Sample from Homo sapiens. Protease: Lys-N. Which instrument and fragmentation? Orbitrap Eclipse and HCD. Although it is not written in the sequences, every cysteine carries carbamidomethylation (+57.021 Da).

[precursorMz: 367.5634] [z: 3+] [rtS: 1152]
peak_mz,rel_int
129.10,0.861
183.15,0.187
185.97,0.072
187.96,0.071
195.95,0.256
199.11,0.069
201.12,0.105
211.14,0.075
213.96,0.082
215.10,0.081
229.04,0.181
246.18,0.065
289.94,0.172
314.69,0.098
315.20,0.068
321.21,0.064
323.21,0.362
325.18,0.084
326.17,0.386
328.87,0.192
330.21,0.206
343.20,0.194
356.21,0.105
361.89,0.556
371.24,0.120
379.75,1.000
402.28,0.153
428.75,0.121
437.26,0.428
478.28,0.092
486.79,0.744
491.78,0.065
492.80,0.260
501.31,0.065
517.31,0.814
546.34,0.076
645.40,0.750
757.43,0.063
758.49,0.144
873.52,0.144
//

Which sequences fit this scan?
KVDIKDRKV
ID confidence: 99%
Alternatives: -

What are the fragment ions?
y6^2 = 379.75 | y4 = 517.31 | y5 = 645.40 | y8^2 = 486.79 | p-17^3 = 361.89 | y7^2 = 437.26 | b3-17 = 326.17 | y5^2 = 323.21 | b3 = 343.20 | y3 = 402.28 | y7 = 873.52 | y6 = 758.49 | y7-17^2 = 428.75 | y6-17^2 = 371.24 | y5-17^2 = 314.69 | y8-17^2 = 478.28 | b3-18 = 325.18 | internal VD = 215.10 | b2-17 = 211.14 | a3 = 315.20 | y2 = 246.18

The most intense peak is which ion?
Assignment for m/z 379.75: y6^2, i.e. the last 6 residues (IKDRKV), charge 2+.

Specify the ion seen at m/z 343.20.
The m/z 343.20 peak is b3, meaning the first 3 residues (KVD), charge 1+.

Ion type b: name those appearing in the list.
b3.

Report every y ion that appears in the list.
y2, y3, y4, y5, y6, y7 and y8.